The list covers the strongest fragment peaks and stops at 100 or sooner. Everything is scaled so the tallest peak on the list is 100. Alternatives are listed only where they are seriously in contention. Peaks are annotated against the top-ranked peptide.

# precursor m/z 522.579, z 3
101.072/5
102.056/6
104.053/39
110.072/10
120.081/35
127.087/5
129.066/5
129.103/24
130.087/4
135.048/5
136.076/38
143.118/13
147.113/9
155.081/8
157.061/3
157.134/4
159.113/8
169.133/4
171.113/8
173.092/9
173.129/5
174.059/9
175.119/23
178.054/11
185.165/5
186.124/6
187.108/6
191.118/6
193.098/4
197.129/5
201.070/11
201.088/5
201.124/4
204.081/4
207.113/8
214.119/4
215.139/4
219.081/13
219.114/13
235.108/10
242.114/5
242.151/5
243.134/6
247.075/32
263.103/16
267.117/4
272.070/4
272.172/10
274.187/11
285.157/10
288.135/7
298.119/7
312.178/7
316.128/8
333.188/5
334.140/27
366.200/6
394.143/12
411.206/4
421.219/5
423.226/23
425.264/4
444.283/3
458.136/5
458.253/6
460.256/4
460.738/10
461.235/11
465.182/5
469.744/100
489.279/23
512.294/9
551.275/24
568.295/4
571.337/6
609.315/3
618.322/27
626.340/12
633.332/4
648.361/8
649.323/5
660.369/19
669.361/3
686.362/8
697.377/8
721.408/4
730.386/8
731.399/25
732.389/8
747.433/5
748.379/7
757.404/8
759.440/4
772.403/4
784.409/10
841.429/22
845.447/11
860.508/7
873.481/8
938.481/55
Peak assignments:
ion	m/z
y1 +R	175.119
y2 +H	312.178
y3 +L	425.264
y4 +S	512.294
y5 +N	626.340
y6 +A	697.377
y7 +S	784.409
y8 +G	841.429
y8^2+	421.219
y9 +P	938.481
y9^2+	469.744
y10^2+ +Y	551.275
b2 +MD	247.075
b3 +F	394.143
b4 +A	465.182
y5-NH3	609.315
y9-H2O^2+	460.738
y9-NH3^2+	461.235
a2	219.081
int PG-CO	127.087
int PG	155.081
int SL-CO	173.129
int FA-CO	191.118
int SL	201.124
int AY-CO	207.113
int FA	219.114
int AY	235.108
int PGS	242.114
int DF	263.103
int DFA	334.140
immonium M	104.053
immonium H	110.072
immonium F	120.081
immonium Y	136.076
Proposed sequence: MDFAYPGSANSLHR - 0.99
PTMs: none
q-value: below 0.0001
Observed mass: 1564.715 Da
Residues the ladder does not order: M1-D2

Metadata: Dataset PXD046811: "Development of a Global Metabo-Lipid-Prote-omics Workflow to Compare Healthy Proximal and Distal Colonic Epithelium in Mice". Biological source: Mus musculus. Recorded for this sample: genotype: wild type; health: healthy. Digest: trypsin. Instrument: Q Exactive HF-X, HCD.